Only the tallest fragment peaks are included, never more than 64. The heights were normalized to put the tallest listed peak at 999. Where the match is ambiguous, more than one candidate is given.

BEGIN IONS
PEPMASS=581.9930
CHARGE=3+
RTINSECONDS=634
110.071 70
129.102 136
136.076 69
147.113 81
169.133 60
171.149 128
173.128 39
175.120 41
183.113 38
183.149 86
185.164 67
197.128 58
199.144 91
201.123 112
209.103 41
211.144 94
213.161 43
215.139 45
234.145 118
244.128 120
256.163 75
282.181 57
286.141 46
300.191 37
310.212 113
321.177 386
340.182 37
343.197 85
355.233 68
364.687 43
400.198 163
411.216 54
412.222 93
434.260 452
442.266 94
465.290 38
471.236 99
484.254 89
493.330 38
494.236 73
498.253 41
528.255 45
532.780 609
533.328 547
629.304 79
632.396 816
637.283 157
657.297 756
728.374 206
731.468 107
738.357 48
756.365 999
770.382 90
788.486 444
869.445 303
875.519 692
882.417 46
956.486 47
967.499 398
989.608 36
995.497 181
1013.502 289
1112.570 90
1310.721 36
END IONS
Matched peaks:
- 147.113: y1
- 234.145: y2
- 321.177: y3
- 434.260: y4
- 533.328: y5
- 632.396: y6
- 731.468: y7
- 788.486: y8
- 875.519: y9
- 400.198: b3
- 471.236: b4
- 528.255: b5
- 657.297: b6
- 756.365: b7
- 869.445: b8
- 956.486: b9
- 1013.502: b10
- 1112.570: b11
- 129.102: y1-H2O
- 738.357: b7-H2O
- 995.497: b10-H2O
- 498.253: b10-H2O²⁺
- 629.304: a6
- 728.374: a7
- 171.149: internal VV-CO
- 173.128: internal LS-CO
- 183.113: internal LS-H2O
- 185.164: internal VL-CO
- 199.144: internal VV
- 201.123: internal LS
- 209.103: internal HA
- 213.161: internal VL
- 244.128: internal SGV
- 256.163: internal GVV
- 282.181: internal VLS-H2O
- 286.141: internal GEV
- 300.191: internal VLS
- 343.197: internal SGVV
- 355.233: internal GVVV
- 110.071: imm. H
- 136.076: imm. Y
Possible sequences:
1) VYHAGEVLSGVVVISSK: 99%
Modifications: none; Formula: C79H130N20O24; Calculated monoisotopic mass: 1742.9567 Da; Mass error: +0.3 ppm; Intensity explained: 77%; Cleavages seen: 14 of 16; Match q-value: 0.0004; Observed mass: 1742.957 Da; Order not shown by the fragments: V1-H3

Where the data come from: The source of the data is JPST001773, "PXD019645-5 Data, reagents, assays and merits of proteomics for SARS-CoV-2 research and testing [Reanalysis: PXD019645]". The enzyme used for digestion was trypsin. MS used: Orbitrap Fusion Lumos.